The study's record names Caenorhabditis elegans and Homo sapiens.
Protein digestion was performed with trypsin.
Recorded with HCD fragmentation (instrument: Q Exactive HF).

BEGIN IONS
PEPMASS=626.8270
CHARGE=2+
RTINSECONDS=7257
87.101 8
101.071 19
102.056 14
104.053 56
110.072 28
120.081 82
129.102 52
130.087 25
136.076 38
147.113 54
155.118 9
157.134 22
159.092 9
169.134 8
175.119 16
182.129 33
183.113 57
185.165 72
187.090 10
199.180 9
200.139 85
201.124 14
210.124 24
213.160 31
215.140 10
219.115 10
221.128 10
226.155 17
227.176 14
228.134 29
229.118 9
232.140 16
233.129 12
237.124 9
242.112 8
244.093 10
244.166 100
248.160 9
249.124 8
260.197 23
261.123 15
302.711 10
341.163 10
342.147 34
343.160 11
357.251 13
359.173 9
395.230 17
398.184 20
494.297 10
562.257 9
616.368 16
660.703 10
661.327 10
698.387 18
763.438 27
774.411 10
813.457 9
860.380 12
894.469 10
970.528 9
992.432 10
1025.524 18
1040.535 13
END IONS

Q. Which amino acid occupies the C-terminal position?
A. That is lysine (K).

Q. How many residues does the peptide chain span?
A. Its length is 11 residues.

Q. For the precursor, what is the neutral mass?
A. The calculation (m/z − 1.00728) × 2 returns 1251.639 Da.

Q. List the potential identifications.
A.
1. QVMMFSATLPK	almost certain

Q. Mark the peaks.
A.
m/z 244.166: y2
m/z 200.139: a2
m/z 120.081: F immonium
m/z 104.053: M immonium
m/z 147.113: y1
m/z 129.102: y1-H2O
m/z 342.147: b3-NH3
m/z 228.134: b2
m/z 763.438: y7
m/z 130.087: y1-NH3
m/z 210.124: b2-H2O
m/z 101.071: a1
m/z 1025.524: y9
m/z 226.155: y2-H2O
m/z 616.368: y6
m/z 357.251: y3
m/z 341.163: b3-H2O
m/z 894.469: y8
m/z 215.140: int(TL)
m/z 359.173: b3

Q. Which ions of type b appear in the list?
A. b2 and b3.

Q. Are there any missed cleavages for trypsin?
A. There are none.